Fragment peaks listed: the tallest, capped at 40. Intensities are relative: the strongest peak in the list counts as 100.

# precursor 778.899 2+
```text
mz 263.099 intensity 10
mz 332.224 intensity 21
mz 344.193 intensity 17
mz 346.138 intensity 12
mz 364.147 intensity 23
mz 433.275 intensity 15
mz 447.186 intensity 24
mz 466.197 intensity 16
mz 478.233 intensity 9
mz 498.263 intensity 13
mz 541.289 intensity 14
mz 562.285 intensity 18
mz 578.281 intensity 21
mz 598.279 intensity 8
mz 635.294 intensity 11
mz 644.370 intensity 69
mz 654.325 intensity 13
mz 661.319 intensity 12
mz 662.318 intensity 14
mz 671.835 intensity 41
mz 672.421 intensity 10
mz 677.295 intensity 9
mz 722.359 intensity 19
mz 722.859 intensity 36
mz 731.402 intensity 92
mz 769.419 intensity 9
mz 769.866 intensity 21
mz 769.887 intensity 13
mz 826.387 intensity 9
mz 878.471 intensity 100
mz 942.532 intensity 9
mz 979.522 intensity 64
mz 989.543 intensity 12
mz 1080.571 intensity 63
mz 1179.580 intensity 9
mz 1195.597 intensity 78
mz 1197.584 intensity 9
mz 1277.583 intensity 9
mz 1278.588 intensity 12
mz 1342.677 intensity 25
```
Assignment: LTFDTTFSPNTGKK - near certain
Mods: none | Formula: C70H109N17O23 | Share of listed intensity explained: 72% | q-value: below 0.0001 | From protein: Non-selective voltage-gated ion channel VDAC2 (Vdac2, Q60930)
Ions assigned: 332.22: y3; 344.19: b3-H2O; 346.14: internal TFD-H2O; 364.15: internal TFD; 433.28: y4; 498.26: internal PNTGK; 578.28: b5; 644.37: y6; 661.32: b6-H2O; 671.84: y12 2+; 722.36: y13 2+; 731.40: y7; 769.89: precursor-H2O 2+; 826.39: b7; 878.47: y8; 979.52: y9; 1080.57: y10; 1195.60: y11; 1342.68: y12

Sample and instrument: In terms of species, the sample is from Mus musculus. Sample details: material: spleen macrophages; health: beta-thalassemia; genotype: Hbbth3/+ (heterozygous beta1/beta2 globin deletion). Enzymatic digestion was performed using trypsin. Spectra were acquired on timsTOF Pro 2.